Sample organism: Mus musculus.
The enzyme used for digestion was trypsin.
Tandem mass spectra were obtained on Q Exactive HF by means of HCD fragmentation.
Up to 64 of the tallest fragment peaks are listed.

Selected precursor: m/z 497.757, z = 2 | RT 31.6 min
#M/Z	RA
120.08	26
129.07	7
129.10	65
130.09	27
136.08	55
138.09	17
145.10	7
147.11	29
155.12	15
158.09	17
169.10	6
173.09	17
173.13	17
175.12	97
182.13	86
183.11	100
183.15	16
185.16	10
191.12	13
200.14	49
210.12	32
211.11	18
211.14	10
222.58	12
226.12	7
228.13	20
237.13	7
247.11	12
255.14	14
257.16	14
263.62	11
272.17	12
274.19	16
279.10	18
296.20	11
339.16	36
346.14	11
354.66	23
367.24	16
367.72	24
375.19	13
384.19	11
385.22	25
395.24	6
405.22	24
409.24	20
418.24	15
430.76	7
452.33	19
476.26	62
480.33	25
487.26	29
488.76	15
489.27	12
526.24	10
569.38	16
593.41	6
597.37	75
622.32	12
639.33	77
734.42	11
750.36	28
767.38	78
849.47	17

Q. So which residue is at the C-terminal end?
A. Arginine, symbol R.

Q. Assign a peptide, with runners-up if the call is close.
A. QVQYAMVR, 0.99

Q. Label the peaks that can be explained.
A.
136.08  immonium Y
158.09  y1-NH3+
175.12  y1+
200.14  a2+
210.12  b2-H2O+
211.11  b2-NH3+
228.13  b2+
257.16  y2-NH3+
274.19  y2+
339.16  b3-NH3+
384.19  y6++
405.22  y3+
476.26  y4+
488.76  prec-H2O++
639.33  y5+
750.36  y6-NH3+
767.38  y6+

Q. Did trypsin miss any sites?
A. Count: 0.

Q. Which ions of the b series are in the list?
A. b2.

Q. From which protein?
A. Fumarate hydratase, mitochondrial (Fh, P97807), residues 251 to 258.